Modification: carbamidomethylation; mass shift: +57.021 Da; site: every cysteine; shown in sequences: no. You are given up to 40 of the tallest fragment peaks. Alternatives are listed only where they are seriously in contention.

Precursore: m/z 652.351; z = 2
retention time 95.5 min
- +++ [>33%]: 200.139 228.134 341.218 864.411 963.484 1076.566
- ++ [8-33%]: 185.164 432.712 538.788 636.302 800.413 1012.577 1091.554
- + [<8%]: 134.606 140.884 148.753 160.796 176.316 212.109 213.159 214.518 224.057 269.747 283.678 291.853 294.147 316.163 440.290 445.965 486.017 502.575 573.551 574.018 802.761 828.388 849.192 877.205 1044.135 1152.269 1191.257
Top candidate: NILVK(succ)NDLM(ox)K (99%)
Bond coverage: 5 of 9 | Organism: Saccharomyces cerevisiae
Peak assignments: 294.147 is y2, 636.302 is y5, 864.411 is y6, 432.712 is y6++, 963.484 is y7, 1076.566 is y8, 538.788 is y8++, 228.134 is b2, 341.218 is b3, 440.290 is b4, 800.413 is y6-CH4SO, 200.139 is a2, 185.164 is internal LV-CO, 213.159 is internal LV

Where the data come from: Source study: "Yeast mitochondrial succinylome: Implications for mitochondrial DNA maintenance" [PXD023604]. The analysed material came from Saccharomyces cerevisiae. Mitoplast proteins acetone-precipitated, reduced, alkylated, trypsin-digested, oxidised with H2O2, C18 SPE; 5% kept for protein background, 95% enriched with anti-succinyllysine antibody resin; LC-MS/MS on LTQ Orbitrap Elite. Experimental condition: material: mitochondria (mitoplasts); genotype: wild type; extract: anti-succinyllysine enrichment. Enzymatic digestion was performed using trypsin. How were the spectra acquired? On LTQ Orbitrap Elite, using HCD.